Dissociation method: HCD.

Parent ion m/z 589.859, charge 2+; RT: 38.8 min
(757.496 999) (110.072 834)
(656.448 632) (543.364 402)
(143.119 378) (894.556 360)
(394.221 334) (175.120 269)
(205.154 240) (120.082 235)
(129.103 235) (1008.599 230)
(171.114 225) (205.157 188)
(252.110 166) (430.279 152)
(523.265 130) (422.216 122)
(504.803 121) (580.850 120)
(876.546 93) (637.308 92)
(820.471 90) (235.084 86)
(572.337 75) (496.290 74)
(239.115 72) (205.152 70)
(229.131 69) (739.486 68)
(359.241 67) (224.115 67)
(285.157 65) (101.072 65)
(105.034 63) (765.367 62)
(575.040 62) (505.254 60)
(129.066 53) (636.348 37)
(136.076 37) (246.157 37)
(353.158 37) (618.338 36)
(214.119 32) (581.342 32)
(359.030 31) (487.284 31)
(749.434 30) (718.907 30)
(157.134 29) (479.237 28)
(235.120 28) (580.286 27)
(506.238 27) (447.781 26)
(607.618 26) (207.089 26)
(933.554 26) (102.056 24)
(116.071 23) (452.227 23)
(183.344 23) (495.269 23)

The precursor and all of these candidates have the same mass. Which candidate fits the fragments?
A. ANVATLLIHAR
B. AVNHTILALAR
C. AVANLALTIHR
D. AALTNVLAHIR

B, sequence AVNHTILALAR. In terms of matched b and y ions, the counts are 7 for A, 19 for B, 4 for C and 2 for D.

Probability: 99%
Peak labels: 175.120 = y1+ +R, 246.157 = y2+ +A, 359.241 = y3+ +L, 430.279 = y4+ +A, 543.364 = y5+ +L, 656.448 = y6+ +I, 757.496 = y7+ +T, 894.556 = y8+ +H, 447.781 = y8++, 1008.599 = y9+ +N, 504.803 = y9++, 171.114 = b2+ +AV, 285.157 = b3+ +N, 422.216 = b4+ +H, 523.265 = b5+ +T, 636.348 = b6+ +I, 749.434 = b7+ +L, 820.471 = b8+ +A, 933.554 = b9+ +L, 229.131 = y2-NH3+, 739.486 = y7-H2O+, 876.546 = y8-H2O+, 496.290 = y9-NH3++, 505.254 = b5-H2O+, 506.238 = b5-NH3+, 618.338 = b6-H2O+, 143.119 = a2+, 394.221 = a4+, 495.269 = a5+, 580.850 = p-H2O++, 581.342 = p-NH3++, 214.119 = int VN, 224.115 = int NH-CO, 239.115 = int HT, 252.110 = int NH, 353.158 = int NHT, 452.227 = int VNHT, 110.072 = imm H